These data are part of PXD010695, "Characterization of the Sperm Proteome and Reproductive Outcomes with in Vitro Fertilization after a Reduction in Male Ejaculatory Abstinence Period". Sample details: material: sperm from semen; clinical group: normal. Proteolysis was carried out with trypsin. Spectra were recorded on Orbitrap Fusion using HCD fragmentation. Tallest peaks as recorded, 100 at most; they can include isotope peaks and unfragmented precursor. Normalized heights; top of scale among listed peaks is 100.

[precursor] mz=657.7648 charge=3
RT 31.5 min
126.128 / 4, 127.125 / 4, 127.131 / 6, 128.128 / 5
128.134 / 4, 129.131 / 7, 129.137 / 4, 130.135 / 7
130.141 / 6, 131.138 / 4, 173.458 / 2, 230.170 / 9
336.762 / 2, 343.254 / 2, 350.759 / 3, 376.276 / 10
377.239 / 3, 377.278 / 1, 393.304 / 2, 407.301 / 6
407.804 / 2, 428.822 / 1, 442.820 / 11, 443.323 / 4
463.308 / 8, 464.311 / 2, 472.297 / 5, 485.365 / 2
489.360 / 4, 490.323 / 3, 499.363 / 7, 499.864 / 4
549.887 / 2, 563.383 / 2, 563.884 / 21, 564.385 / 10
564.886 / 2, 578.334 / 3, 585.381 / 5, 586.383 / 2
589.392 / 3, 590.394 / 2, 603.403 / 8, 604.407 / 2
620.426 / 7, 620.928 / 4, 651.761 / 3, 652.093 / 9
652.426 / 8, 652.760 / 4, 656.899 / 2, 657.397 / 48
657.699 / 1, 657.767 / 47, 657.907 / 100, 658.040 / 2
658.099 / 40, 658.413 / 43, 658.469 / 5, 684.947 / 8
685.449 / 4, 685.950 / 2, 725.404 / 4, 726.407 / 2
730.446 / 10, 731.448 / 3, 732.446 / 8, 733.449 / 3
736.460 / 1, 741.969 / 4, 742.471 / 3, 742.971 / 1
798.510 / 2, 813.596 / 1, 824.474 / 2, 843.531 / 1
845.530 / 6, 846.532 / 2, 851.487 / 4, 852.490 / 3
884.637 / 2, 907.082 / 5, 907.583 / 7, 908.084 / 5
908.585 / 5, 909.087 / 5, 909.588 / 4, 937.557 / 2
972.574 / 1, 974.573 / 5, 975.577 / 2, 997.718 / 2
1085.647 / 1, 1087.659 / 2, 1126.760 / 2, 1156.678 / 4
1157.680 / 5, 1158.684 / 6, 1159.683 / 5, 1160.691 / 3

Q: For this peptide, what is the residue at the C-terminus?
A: Lysine, symbol K.

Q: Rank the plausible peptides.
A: {"[TMT6plex]-K[TMT6plex]ILAIELENLK[TMT6plex]": "99%"}

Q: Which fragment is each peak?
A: reporter ion 126.128, reporter ion 127.125, reporter ion 127.131, reporter ion 128.128, reporter ion 128.134, reporter ion 129.131, reporter ion 129.137, reporter ion 130.135, reporter ion 130.141, reporter ion 131.138, tag ion 230.170, b2++ 350.759, y1 376.276, y1 iso1 377.278, b3++ 407.301, b3++ iso1 407.804, b4++ 442.820, b4++ iso1 443.323, y2 489.360, b5++ 499.363, b5++ iso1 499.864, b6++ 563.884, b6++ iso1 564.385, b6++ iso2 564.886, y3 603.403, y3 iso1 604.407, b7++ 620.426, b7++ iso1 620.928, parent-H2O+++ 651.761, parent-NH3+++ 652.093, parent-NH3+++ iso1 652.426, parent-NH3+++ iso2 652.760, parent+++ 657.767, parent+++ iso1 658.099, b8++ 684.947, b8++ iso1 685.449, b8++ iso2 685.950, y4 732.446, y4 iso1 733.449, b9++ 741.969, b9++ iso1 742.471, b9++ iso2 742.971, b10++ 798.510, b3 813.596, y5 845.530, y5 iso1 846.532, b4 884.637, y6 974.573, y6 iso1 975.577, b5 997.718, y7 1087.659, b6 1126.760, y8 1158.684, y8 iso1 1159.683, y8 iso2 1160.691